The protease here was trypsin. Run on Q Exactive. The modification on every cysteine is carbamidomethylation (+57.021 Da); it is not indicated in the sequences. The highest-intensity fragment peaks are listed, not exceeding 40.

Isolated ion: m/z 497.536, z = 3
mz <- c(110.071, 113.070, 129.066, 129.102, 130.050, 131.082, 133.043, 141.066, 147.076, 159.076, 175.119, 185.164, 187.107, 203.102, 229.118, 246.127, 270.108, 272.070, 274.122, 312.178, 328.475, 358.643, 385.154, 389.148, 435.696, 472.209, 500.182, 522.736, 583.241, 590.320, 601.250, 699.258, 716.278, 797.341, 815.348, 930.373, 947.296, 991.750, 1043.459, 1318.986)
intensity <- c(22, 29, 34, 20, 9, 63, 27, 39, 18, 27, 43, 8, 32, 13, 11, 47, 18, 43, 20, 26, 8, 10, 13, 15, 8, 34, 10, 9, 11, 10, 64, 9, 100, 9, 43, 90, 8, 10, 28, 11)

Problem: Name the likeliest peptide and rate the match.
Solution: GTECLDVDECHR (confidence 99%)

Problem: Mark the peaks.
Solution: 175.119: y1, 312.178: y2, 472.209: y3, 601.250: y4, 716.278: y5, 358.643: y5^2+, 815.348: y6, 930.373: y7, 1043.459: y8, 159.076: b2, 583.241: y4-18, 699.258: y5-17, 797.341: y6-18, 141.066: b2-18, 270.108: b3-18, 131.082: a2, 229.118: internal LD, 246.127: internal CL-28, 274.122: internal CL, 389.148: internal CLD, 110.071: Imm-H, 133.043: Imm-C(cam)

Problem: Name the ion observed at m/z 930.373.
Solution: That peak, m/z 930.373, is y7: the last 7 residues (DVDECHR), charge 1+.

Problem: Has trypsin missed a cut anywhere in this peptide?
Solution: Missed sites: 0.

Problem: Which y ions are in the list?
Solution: y1, y2, y3, y4, y5, y6, y7 and y8.

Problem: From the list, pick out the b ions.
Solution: b2.